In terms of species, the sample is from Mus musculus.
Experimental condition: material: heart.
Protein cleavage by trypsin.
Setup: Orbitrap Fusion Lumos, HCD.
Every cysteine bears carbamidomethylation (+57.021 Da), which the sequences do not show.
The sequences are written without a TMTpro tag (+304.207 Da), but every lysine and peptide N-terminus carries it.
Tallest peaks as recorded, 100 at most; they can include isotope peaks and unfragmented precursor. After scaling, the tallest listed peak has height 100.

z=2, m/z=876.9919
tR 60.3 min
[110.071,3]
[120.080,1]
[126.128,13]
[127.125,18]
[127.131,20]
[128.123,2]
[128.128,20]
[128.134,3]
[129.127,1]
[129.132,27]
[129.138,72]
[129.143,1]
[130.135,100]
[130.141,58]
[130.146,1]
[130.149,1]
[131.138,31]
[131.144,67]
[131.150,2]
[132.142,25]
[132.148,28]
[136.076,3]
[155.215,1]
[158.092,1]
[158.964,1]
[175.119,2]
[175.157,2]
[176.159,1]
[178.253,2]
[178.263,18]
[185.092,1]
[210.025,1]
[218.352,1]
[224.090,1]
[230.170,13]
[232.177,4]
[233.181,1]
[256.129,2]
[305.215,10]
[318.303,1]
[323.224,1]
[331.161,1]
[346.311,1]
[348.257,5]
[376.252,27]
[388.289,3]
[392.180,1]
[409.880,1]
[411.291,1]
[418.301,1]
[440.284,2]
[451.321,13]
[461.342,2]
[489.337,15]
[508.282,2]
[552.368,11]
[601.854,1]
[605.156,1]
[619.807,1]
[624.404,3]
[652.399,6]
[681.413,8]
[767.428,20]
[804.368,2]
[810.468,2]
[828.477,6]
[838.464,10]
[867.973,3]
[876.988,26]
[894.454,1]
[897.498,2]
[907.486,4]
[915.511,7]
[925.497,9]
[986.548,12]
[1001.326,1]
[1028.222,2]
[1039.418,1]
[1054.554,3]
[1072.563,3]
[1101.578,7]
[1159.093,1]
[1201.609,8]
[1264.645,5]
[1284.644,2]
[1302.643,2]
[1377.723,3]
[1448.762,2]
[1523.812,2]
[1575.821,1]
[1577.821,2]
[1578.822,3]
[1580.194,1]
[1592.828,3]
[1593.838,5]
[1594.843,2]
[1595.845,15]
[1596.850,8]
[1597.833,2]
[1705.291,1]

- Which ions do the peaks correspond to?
  120.080 [Imm-F], 126.128 [reporter ion], 127.125 [reporter ion], 127.131 [reporter ion], 128.123 [reporter ion], 128.128 [reporter ion], 128.134 [reporter ion], 129.127 [reporter ion], 129.132 [reporter ion], 129.138 [reporter ion], 129.143 [reporter ion], 130.135 [reporter ion], 130.141 [reporter ion], 130.146 [reporter ion], 131.138 [reporter ion], 131.144 [reporter ion], 131.150 [reporter ion], 132.142 [reporter ion], 132.148 [reporter ion], 136.076 [Imm-Y], 305.215 [cleaved tag], 348.257 [a1], 376.252 [b1], 392.180 [int LYD], 451.321 [y1], 461.342 [a2], 489.337 [b2], 552.368 [y2], 624.404 [a3], 652.399 [b3], 681.413 [y3], 767.428 [b4], 810.468 [y4-18], 828.477 [y4], 838.464 [b5], 876.988 [parent^2], 897.498 [y5-18], 907.486 [b6-18], 915.511 [y5], 925.497 [b6], 986.548 [y6], 1054.554 [b7-18], 1072.563 [b7], 1101.578 [y7], 1201.609 [b8], 1264.645 [y8], 1284.644 [b9-18], 1377.723 [y9]

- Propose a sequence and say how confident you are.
  1. ALYDASFETK (confidence 99%)

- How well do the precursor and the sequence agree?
  The expected m/z is 876.9868, making the error +5.8 ppm.

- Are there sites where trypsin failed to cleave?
  No.